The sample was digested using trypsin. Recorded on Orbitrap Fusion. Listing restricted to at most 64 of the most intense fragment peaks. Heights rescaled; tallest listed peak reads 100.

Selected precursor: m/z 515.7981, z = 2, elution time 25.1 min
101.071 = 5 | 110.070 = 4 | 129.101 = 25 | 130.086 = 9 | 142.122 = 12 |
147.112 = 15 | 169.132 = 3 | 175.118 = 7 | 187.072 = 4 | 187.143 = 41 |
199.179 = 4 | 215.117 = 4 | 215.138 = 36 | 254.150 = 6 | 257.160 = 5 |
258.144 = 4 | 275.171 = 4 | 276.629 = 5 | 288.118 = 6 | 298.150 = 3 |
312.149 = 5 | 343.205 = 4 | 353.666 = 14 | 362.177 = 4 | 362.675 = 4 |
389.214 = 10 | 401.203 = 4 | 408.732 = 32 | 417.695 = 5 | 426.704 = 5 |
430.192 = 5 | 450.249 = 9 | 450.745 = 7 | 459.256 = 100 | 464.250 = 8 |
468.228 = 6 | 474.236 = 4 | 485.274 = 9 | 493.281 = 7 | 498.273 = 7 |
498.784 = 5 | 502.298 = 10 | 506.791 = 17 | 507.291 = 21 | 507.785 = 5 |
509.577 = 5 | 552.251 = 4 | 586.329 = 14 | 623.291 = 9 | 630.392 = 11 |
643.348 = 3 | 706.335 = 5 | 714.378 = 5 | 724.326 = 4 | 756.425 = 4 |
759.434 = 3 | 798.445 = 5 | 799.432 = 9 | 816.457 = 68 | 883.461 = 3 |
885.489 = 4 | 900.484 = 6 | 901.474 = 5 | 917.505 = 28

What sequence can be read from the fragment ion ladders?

A precursor at m/z 515.7981 with charge 2+ means a neutral mass of 1029.582 Da.

y ladder (C-terminus first), start = water + proton (19.018):
y1 147.112: +128.094 = K
y2 275.171: +128.059 = Q
y3 389.214: +114.043 = N
y4 502.298: +113.084 = L/I
y5 630.392: +128.094 = K
y6 759.434: +129.042 = E
y7 816.457: +57.023 = G
y8 917.505: +101.048 = T
Whole peptide (MH+) minus the last y ion: 113.08 = L/I

b-ion ladder, read starting at the N-terminus, from a single proton (1.007):
b2 215.138: +214.131 = a gap that fits L/I + T (order open)
b(n) 401.203: +186.065 = a gap that fits W, or A + D, or E + G (order open)
b(n) 756.425: +355.222 = an open gap
Mass difference, last b ion to MH+ minus H2O: 256.15 = a gap that fits K + Q (order open)

The spectrum is assigned to ITGEKLNQK, calculated mass 1029.582 Da. These steps cannot tell L from I.

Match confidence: near certain
Fragment ions:
ion	m/z
y8++	459.256
y7	816.457
a2	187.143
b2	215.138
y7++	408.732
y8	917.505
y1-H2O	129.101
precursor-H2O++ isotope	507.291
precursor-H2O++	506.791
y1	147.112
y5	630.392
y3	389.214
y4	502.298
y7-NH3	799.432
y4-NH3	485.274
y1-NH3	130.086
y8-H2O++	450.249
y8-NH3++	450.745
b3-H2O	254.150
y8-NH3	900.484
internal TGE	288.118
y2-H2O	257.160
y7-H2O	798.445
imm Q	101.071
y2-NH3	258.144
b4	401.203
internal GE	187.072
b7	756.425
y2	275.171
y6	759.434